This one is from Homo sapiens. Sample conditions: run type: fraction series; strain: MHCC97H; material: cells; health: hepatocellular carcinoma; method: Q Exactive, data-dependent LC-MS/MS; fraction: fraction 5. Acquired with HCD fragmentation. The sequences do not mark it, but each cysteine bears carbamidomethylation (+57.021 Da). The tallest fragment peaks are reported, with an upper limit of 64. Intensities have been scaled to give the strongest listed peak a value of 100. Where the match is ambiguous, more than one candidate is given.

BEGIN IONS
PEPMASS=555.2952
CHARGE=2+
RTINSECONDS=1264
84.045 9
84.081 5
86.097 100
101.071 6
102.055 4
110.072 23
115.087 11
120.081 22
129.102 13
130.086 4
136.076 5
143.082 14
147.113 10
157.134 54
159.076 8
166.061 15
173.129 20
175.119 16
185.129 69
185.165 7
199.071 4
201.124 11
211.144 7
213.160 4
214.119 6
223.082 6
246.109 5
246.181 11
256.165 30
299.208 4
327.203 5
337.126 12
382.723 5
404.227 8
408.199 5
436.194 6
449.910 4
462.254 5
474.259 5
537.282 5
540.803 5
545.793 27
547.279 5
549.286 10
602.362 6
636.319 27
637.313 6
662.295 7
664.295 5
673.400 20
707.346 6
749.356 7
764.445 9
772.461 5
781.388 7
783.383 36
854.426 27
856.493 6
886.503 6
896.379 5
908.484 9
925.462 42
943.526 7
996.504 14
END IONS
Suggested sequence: LAAAFSSSEVK, probability 0.99
Modifications: none
Elemental formula: C49H80N12O17
Calculated mass: 1108.5764 Da
Error: -0.5 ppm
Matched intensity: 61%
Bond coverage: 9 of 10
Measured neutral mass: 1108.576 Da
Stretches of unproven order: S8-E9
Matched peaks: 147.11 = y1 +K; 246.18 = y2 +V; 462.25 = y4 +SE; 549.29 = y5 +S; 636.32 = y6 +S; 783.38 = y7 +F; 854.43 = y8 +A; 925.46 = y9 +A; 996.50 = y10 +A; 185.13 = b2 +LA; 256.17 = b3 +A; 327.20 = b4 +A; 129.10 = y1-H2O; 130.09 = y1-NH3; 157.13 = a2; 299.21 = a4; 115.09 = internal AA-CO; 143.08 = internal AA; 214.12 = internal AAA; 84.05 = imm(E-H2O); 84.08 = imm(K-NH3); 86.10 = imm(L/I); 102.06 = imm(E); 120.08 = imm(F)